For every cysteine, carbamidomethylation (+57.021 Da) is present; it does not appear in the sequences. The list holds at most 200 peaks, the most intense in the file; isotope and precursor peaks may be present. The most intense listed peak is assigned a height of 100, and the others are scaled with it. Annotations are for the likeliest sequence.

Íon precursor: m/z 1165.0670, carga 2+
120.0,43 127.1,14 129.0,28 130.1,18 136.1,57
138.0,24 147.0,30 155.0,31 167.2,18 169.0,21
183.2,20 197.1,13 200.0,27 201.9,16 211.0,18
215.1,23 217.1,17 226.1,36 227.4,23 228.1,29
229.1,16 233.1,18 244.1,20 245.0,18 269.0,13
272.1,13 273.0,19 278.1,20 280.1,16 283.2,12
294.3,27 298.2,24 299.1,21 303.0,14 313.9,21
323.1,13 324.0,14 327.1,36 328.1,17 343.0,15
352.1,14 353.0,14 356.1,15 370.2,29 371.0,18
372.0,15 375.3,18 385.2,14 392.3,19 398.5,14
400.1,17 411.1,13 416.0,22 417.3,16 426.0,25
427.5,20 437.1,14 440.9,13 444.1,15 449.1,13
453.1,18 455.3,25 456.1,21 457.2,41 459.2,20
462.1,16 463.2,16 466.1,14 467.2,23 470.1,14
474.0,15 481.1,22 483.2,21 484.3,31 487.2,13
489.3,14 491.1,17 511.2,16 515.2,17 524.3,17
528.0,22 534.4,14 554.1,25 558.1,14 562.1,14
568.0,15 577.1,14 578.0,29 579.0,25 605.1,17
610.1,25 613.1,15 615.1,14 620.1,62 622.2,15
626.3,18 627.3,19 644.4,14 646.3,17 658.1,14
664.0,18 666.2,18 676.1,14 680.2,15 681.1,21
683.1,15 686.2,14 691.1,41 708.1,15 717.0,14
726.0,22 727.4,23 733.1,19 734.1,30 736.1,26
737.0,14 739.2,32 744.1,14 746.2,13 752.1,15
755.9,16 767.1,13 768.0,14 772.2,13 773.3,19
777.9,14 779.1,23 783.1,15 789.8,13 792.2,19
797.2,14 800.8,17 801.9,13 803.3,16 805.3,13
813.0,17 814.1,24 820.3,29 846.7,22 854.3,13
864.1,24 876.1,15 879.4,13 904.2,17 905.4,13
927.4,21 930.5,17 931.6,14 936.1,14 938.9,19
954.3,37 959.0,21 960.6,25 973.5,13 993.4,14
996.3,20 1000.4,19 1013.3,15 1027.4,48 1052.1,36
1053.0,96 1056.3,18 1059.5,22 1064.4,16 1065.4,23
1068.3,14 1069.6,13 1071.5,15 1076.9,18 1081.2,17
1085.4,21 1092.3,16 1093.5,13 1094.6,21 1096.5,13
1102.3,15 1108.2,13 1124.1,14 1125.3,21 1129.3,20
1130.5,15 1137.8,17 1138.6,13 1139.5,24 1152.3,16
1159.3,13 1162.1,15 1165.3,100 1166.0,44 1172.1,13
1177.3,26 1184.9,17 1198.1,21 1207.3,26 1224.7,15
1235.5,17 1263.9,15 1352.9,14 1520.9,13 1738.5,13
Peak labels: 1053.0 is y18(2+), 620.1 is y4, 136.1 is imm Y, 120.0 is imm F, 457.2 is y3, 226.1 is b3, 155.0 is b2, 147.0 is y1, 820.3 is y6, 129.0 is y1-18, 1064.4 is y8, 803.3 is y6-17, 127.1 is a2, 323.1 is b4
Matches:
1. GPAPSANIESDIIDESLYYFK (99%)
Modifications: none
Formula: C106H157N23O36
Share of listed intensity explained: 13%
Cleavages seen: 8 of 20
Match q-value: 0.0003

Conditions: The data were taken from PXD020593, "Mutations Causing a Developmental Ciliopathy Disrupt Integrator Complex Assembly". Species listed for the study: Drosophila melanogaster and Homo sapiens. Experimental condition: strain: S2. Proteolysis: trypsin. Mass spectrometer: Orbitrap Fusion. Expect fragment mass errors of up to 0.5 m/z.